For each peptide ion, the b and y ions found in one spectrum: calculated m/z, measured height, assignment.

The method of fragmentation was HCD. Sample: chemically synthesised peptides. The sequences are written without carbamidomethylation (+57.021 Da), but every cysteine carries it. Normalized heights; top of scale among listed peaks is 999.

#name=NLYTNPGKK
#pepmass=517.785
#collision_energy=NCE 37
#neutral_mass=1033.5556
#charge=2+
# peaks
147.11  74 [y1]
228.13  304 [b2]
275.21  79 [y2]
322.69  6 [y6(2+)]
332.23  48 [y3]
391.20  118 [b3]
404.22  48 [y7(2+)]
429.28  982 [y4]
460.76  31 [y8(2+)]
492.25  16 [b4]
543.32  195 [y5]
644.37  571 [y6]
807.44  999 [y7]
920.52  51 [y8]

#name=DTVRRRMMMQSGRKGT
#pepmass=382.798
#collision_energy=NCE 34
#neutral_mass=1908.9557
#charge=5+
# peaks
120.07  999 [y1]
177.09  95 [y2]
217.08  143 [b2]
259.66  83 [y5(2+)]
262.16  256 [b6(3+)]
303.17  298 [y6(2+)]
305.18  117 [y3]
305.84  277 [b7(3+)]
314.68  60 [b5(2+)]
349.52  496 [b8(3+)]
367.20  486 [y7(2+)]
392.73  195 [b6(2+)]
393.20  574 [b9(3+)]
432.72  343 [y8(2+)]
435.88  701 [b10(3+)]
464.89  121 [b11(3+)]
472.25  132 [b4]
483.90  199 [b12(3+)]
498.24  72 [y9(2+)]
518.30  216 [y5]
523.77  354 [b8(2+)]
532.28  156 [y13(3+)]
535.93  221 [b13(3+)]
589.29  438 [b9(2+)]
605.34  321 [y6]
653.32  78 [b10(2+)]
733.40  72 [y7]

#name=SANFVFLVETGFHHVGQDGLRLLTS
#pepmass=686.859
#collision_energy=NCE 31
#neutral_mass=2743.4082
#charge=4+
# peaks
159.08  554 [b2]
207.10  175 [y2]
273.12  302 [b3]
420.19  240 [b4]
648.36  159 [y12(2+)]
693.70  165 [y19(3+)]
716.89  226 [y13(2+)]
759.47  307 [y7]
790.42  202 [y14(2+)]
818.93  514 [y15(2+)]
869.46  620 [y16(2+)]
874.50  249 [y8]
933.98  999 [y17(2+)]
983.51  713 [y18(2+)]
1040.05  577 [y19(2+)]
1059.58  181 [y10]
1113.59  670 [y20(2+)]
1158.65  240 [y11]
1163.12  255 [y21(2+)]
1295.71  280 [y12]

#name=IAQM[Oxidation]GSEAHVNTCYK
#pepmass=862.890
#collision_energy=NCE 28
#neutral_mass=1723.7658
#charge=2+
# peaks
147.11  149 [y1]
185.13  179 [b2]
310.18  333 [y2]
313.19  388 [b3]
460.22  193 [b4]
470.21  287 [y3]
571.25  288 [y4]
633.28  104 [y11(2+)]
685.30  682 [y5]
706.80  461 [y12(2+)]
708.31  37 [b13(2+)]
733.32  96 [b7]
770.83  631 [y13(2+)]
784.37  485 [y6]
789.84  40 [b14(2+)]
804.36  58 [b8]
806.35  999 [y14(2+)]
921.42  729 [y7]
941.41  226 [b9]
992.46  528 [y8]
1040.48  222 [b10]
1121.50  277 [y9]
1154.53  116 [b11]
1208.54  196 [y10]
1255.57  41 [b12]
1265.56  841 [y11]
1412.59  315 [y12]
1578.67  40 [b14]

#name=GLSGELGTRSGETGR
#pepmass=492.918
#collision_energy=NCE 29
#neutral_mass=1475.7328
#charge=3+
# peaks
171.11  71 [b2]
175.12  6 [y1]
258.14  13 [b3]
315.17  2 [b4]
333.19  20 [y3]
381.70  3 [y7(2+)]
432.22  14 [y8(2+)]
444.21  6 [b5]
460.73  122 [y9(2+)]
462.23  2 [y4]
508.26  2 [b11(2+)]
517.27  171 [y10(2+)]
519.25  3 [y5]
572.78  7 [b12(2+)]
581.79  64 [y11(2+)]
606.28  13 [y6]
610.30  213 [y12(2+)]
623.31  2 [b13(2+)]
653.82  999 [y13(2+)]

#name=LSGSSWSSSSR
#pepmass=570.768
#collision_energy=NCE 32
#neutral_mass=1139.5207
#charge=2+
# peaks
175.12  633 [y1]
201.12  684 [b2]
258.14  99 [b3]
262.15  92 [y2]
345.18  124 [b4]
349.18  133 [y3]
436.22  329 [y4]
514.23  85 [y10(2+)]
523.25  945 [y5]
709.33  812 [y6]
796.36  696 [y7]
883.39  281 [y8]
940.41  999 [y9]
1027.44  934 [y10]

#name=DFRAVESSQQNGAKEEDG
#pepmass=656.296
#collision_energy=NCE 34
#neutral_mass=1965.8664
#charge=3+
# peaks
191.07  537 [y2]
359.68  104 [b6(2+)]
403.20  150 [b7(2+)]
410.18  54 [y8(2+)]
419.20  201 [b3]
490.24  278 [b4]
574.77  119 [b10(2+)]
577.25  438 [y5]
589.31  685 [b5]
648.28  202 [y6]
660.30  59 [b12(2+)]
705.30  501 [y7]
718.35  999 [b6]
805.38  526 [b7]
819.35  332 [y8]
892.42  447 [b8]
947.41  64 [y9]
1020.47  359 [b9]
1148.53  88 [b10]

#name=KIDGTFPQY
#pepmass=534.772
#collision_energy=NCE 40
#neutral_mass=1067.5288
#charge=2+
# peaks
182.08  860 [y1]
242.19  54 [b2]
310.14  156 [y2]
357.21  157 [b3]
407.19  386 [y3]
414.23  46 [b4]
444.23  8 [b8(2+)]
515.28  275 [b5]
554.26  28 [y4]
662.35  999 [b6]
759.40  53 [b7]
887.46  56 [b8]

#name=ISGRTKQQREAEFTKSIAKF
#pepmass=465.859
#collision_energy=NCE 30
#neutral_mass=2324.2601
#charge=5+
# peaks
166.09  999 [y1]
183.11  29 [y3(2+)]
201.12  170 [b2]
283.17  34 [y5(2+)]
294.18  233 [y2]
347.22  71 [y6(2+)]
365.22  277 [y3]
397.74  51 [y7(2+)]
462.25  84 [b12(3+)]
471.28  107 [y8(2+)]
478.30  115 [y4]
511.27  18 [b13(3+)]
544.95  36 [b14(3+)]
561.63  47 [y14(3+)]
565.33  537 [y5]
571.32  16 [y10(2+)]
587.65  53 [b15(3+)]
616.66  120 [b16(3+)]
654.36  88 [b17(3+)]
678.04  75 [b18(3+)]
690.05  127 [y17(3+)]
692.87  196 [b12(2+)]
766.40  94 [b13(2+)]
794.48  22 [y7]
816.93  84 [b14(2+)]
880.97  26 [b15(2+)]
924.49  52 [b16(2+)]

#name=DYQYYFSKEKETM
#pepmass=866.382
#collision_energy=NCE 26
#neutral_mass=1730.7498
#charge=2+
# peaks
150.06  147 [y1]
251.11  927 [y2]
279.10  357 [b2]
380.15  73 [y3]
407.16  999 [b3]
500.24  13 [y8(2+)]
508.24  192 [y4]
570.22  529 [b4]
581.78  33 [y9(2+)]
637.29  126 [y5]
663.31  133 [y10(2+)]
676.81  37 [b10(2+)]
727.34  419 [y11(2+)]
733.28  201 [b5]
741.33  587 [b11(2+)]
765.38  145 [y6]
791.86  455 [b12(2+)]
808.87  249 [y12(2+)]
852.41  435 [y7]
880.35  87 [b6]
967.38  35 [b7]
999.48  474 [y8]
1095.48  15 [b8]
1162.54  464 [y9]
1224.52  91 [b9]
1325.61  289 [y10]
1352.62  72 [b10]
1481.66  15 [b11]

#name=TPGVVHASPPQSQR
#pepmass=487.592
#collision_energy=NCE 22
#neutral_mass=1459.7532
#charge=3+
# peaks
175.12  7 [y1]
199.11  110 [b2]
296.17  76 [b6(2+)]
308.16  34 [y5(2+)]
331.68  100 [b7(2+)]
355.20  22 [b4]
356.69  999 [y6(2+)]
375.20  331 [b8(2+)]
390.21  44 [y3]
400.21  76 [y7(2+)]
423.73  109 [b9(2+)]
435.73  27 [y8(2+)]
472.25  12 [b10(2+)]
504.25  39 [y9(2+)]
518.27  30 [y4]
536.28  36 [b11(2+)]
553.79  95 [y10(2+)]
591.32  39 [b6]
603.32  9 [y11(2+)]
615.32  220 [y5]
631.83  643 [y12(2+)]
662.36  39 [b7]
680.36  264 [y13(2+)]
712.37  272 [y6]
749.39  262 [b8]
799.41  93 [y7]
870.44  47 [y8]

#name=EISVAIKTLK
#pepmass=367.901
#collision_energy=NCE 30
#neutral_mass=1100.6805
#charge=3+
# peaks
147.11  209 [y1]
245.17  15 [y4(2+)]
260.20  76 [y2]
301.72  51 [y5(2+)]
337.23  446 [y6(2+)]
361.24  287 [y3]
371.23  58 [b7(2+)]
386.77  155 [y7(2+)]
430.28  208 [y8(2+)]
489.34  409 [y4]
602.42  260 [y5]
673.46  999 [y6]

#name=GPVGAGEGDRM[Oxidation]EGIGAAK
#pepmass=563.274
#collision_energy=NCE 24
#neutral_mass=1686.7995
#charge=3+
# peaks
145.10  7 [y3(2+)]
147.11  34 [y1]
155.08  232 [b2]
218.15  10 [y2]
254.15  130 [b3]
311.17  44 [b4]
346.21  12 [y4]
382.21  50 [b5]
439.23  9 [b6]
474.75  19 [y9(2+)]
516.31  13 [y6]
560.77  43 [y11(2+)]
625.29  34 [b8]
625.30  34 [y12(2+)]
653.81  285 [y13(2+)]
689.33  184 [y14(2+)]
717.84  999 [y15(2+)]
767.37  318 [y16(2+)]